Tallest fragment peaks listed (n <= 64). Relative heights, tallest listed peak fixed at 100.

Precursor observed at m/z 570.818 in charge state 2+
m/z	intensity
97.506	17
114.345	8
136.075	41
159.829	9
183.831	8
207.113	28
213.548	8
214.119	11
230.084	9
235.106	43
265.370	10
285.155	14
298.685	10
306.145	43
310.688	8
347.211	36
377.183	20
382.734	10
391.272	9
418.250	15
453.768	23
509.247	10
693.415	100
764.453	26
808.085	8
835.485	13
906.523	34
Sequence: YAAAAPHVKGR
P(correct): 0.99
Modified residues: none
Formula: C51H81N17O13
Calculated mass: 1139.6200 Da
Explained intensity: 82%
Bond coverage: 5 of 10
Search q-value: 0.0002
Order not fixed by the main ion series: Y1-A2, H7-R11
Ions assigned: 693.415 y6 | 235.106 b2 | 306.145 b3 | 136.075 immonium Y | 347.211 y6^2+ | 906.523 y9 | 207.113 a2 | 764.453 y7 | 453.768 y9^2+ | 377.183 b4 | 418.250 y8^2+ | 285.155 int AAAA | 835.485 y8 | 214.119 int AAA | 382.734 y7^2+ | 298.685 y5^2+

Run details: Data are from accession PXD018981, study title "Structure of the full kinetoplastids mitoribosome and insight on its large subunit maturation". Organisms in this study: Leishmania tarentolae and Trypanosoma cruzi cruzi. Protein digestion was performed with trypsin. Acquisition instrument: Q Exactive.